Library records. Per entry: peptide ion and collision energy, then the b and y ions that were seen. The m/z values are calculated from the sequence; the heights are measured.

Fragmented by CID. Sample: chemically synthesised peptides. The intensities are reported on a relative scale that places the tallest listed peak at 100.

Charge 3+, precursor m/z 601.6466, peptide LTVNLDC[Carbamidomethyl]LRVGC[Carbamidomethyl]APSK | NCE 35
1472.735[1] [b13]
1147.571[1] [y10]
1085.577[1] [b9]
987.540[1] [y9]
929.476[1] [b8]
874.456[1] [y8]
845.424[16] [y15++]
828.913[1] [b15++]
816.392[1] [b7]
794.900[100] [y14++]
745.366[53] [y13++]
736.871[2] [b13++]
718.355[2] [y7]
701.352[1] [b12++]
688.345[17] [y12++]
656.361[1] [b6]
631.803[31] [y11++]
621.337[1] [b11++]
619.287[2] [y6]
592.826[3] [b10++]
574.289[8] [y10++]
562.265[1] [y5]
543.292[2] [b9++]
541.334[2] [b5]
494.274[2] [y9++]
437.732[3] [y8++]
428.250[2] [b4]
402.235[1] [y4]
331.198[1] [y3]
314.207[1] [b3]
310.147[1] [y6++]
234.145[1] [y2]
215.139[5] [b2]

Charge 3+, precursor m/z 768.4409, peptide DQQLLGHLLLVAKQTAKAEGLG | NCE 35
1819.080[1] [y18]
1557.911[1] [b14]
1511.916[1] [y15]
1429.853[4] [b13]
1398.832[1] [y14]
1301.758[15] [b12]
1285.747[3] [y13]
1230.720[20] [b11]
1172.663[3] [y12]
1131.652[16] [b10]
1114.642[2] [b21++]
1094.644[1] [y21++]
1073.595[11] [y11]
1058.100[3] [b20++]
1030.615[56] [y20++]
1029.589[14] [b19++]
1018.568[15] [b9]
1002.558[12] [y10]
966.586[68] [y19++]
965.068[10] [b18++]
929.549[23] [b17++]
910.044[84] [y18++]
905.484[7] [b8]
874.463[27] [y9]
865.502[13] [b16++]
853.502[100] [y17++]
829.983[6] [b15++]
824.991[20] [y16++]
792.400[3] [b7]
779.459[8] [b14++]
746.404[19] [y8]
715.430[2] [b13++]
699.919[7] [y14++]
655.341[3] [b6]
651.382[6] [b12++]
645.357[11] [y7]
643.377[4] [y13++]
615.864[8] [b11++]
598.320[9] [b5]
586.835[3] [y12++]
574.320[6] [y6]
566.330[11] [b10++]
537.301[7] [y11++]
509.788[4] [b9++]
501.783[7] [y10++]
485.235[18] [b4]
453.246[3] [b8++]
446.225[2] [y5]
437.735[1] [y9++]
396.704[1] [b7++]
375.187[1] [y4]
372.151[16] [b3]
323.182[1] [y7++]
246.145[1] [y3]
244.093[7] [b2]

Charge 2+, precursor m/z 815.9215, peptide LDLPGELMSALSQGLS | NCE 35
1517.752[1] [y15]
1412.709[14] [b14]
1355.688[4] [b13]
1289.641[9] [y13]
1227.629[6] [b12]
1192.588[1] [y12]
1140.597[21] [b11]
1135.566[2] [y11]
1027.513[10] [b10]
1006.524[12] [y10]
956.476[7] [b9]
893.440[14] [y9]
869.444[17] [b8]
762.399[100] [y8]
738.403[18] [b7]
675.367[16] [y7]
625.319[21] [b6]
604.330[19] [y6]
496.277[7] [b5]
491.246[14] [y5]
439.255[5] [b4]
404.214[4] [y4]
342.202[6] [b3]
276.155[3] [y3]
229.118[1] [b2]